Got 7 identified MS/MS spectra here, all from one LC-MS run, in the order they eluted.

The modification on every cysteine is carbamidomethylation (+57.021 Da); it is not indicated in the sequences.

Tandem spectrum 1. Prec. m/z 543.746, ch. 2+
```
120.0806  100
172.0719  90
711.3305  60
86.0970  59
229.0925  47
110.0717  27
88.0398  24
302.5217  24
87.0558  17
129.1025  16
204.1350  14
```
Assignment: NGGFSFDASGK
Estimated probability: 90%
Modified residues: none
Peak identities:
- 204.14: y2
- 711.33: y7
- 172.07: b2
- 229.09: b3
- 129.10: y1-18
- 87.06: a1
- 88.04: immonium D
- 120.08: immonium F

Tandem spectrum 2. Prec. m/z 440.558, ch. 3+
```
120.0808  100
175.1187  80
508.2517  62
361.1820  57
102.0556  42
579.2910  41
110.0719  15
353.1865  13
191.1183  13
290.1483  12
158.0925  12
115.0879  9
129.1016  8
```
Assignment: AGLEVAAEAFADR
Estimated probability: 90%
Modified residues: none
Peak identities:
- 175.12: y1
- 290.15: y2
- 361.18: y3
- 508.25: y4
- 579.29: y5
- 158.09: y1-17
- 353.19: b4-18
- 102.06: immonium E
- 120.08: immonium F

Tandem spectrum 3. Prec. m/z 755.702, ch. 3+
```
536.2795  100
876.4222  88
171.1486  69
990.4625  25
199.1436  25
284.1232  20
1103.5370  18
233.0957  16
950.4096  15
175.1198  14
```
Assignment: VVEYGTADDVILNPQDPYTR
Estimated probability: 90%
Modified residues: none
Peak identities:
- 175.12: y1
- 536.28: y4
- 876.42: y7
- 990.46: y8
- 1103.54: y9
- 199.14: b2
- 950.41: b9
- 171.15: a2

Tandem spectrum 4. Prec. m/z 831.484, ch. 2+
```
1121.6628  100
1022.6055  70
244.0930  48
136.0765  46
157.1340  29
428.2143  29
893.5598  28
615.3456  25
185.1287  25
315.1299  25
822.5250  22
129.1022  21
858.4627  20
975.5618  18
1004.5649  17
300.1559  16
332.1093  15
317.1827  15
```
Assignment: LADQIVEAGAHIIAIK
Estimated probability: 90%
Modified residues: none
Peak identities:
- 822.53: y8
- 893.56: y9
- 1022.61: y10
- 1121.66: y11
- 185.13: b2
- 300.16: b3
- 428.21: b4
- 129.10: y1-18
- 157.13: a2
- 244.09: internal DQ
- 315.13: internal ADQ

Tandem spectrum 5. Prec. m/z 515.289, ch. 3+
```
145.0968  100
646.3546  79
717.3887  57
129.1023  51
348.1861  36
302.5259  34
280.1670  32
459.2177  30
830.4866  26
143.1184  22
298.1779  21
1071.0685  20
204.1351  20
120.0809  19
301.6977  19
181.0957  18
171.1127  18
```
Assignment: TAPTVIMLAGLQGSGK
Estimated probability: 90%
Modified residues: none; Source protein: Signal recognition particle protein (ffh, A0AAD3ZZP9)
Peak identities:
- 204.14: y2
- 348.19: y4
- 646.35: y7
- 717.39: y8
- 830.49: y9
- 129.10: y1-18
- 459.22: y5-17
- 145.10: a2
- 143.12: internal GL-28
- 171.11: internal GL
- 280.17: internal PTV-18
- 298.18: internal PTV

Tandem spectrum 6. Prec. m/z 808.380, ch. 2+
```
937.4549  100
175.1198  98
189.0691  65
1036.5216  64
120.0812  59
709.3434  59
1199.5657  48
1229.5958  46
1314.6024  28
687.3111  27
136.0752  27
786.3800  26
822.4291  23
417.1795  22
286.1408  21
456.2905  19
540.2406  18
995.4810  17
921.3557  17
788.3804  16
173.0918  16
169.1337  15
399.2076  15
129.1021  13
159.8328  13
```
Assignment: MGLDYVDIFYSHR
Estimated probability: 99%
Modified residues: none; Source protein: L-glyceraldehyde 3-phosphate reductase (mgrA, A0AAJ5SLN0)
Peak identities:
- 175.12: y1
- 399.21: y3
- 709.34: y5
- 822.43: y6
- 937.45: y7
- 1036.52: y8
- 1199.57: y9
- 1314.60: y10
- 189.07: b2
- 417.18: b4
- 286.14: internal GLD
- 120.08: immonium F
- 136.08: immonium Y

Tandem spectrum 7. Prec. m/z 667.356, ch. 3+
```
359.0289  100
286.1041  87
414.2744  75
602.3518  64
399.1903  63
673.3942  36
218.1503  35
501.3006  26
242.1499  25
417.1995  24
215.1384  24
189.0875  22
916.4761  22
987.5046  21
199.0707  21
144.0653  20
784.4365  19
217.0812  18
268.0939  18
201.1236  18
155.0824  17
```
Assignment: DTSLIQLLEADQATSPVAK
Estimated probability: 99%
Modified residues: none
Peak identities:
- 218.15: y2
- 414.27: y4
- 501.30: y5
- 602.35: y6
- 673.39: y7
- 916.48: y9
- 987.50: y10
- 217.08: b2
- 417.20: b4
- 201.12: y2-17
- 242.15: y5-18^2
- 199.07: b2-18
- 286.10: b3-18
- 399.19: b4-18
- 189.09: a2

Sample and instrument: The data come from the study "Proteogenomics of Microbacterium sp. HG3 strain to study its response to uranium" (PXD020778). The sample material stems from Microbacterium sp. The sample: strain: HG3. Protein digestion was performed with trypsin. Mass spectrometer used: Q Exactive HF.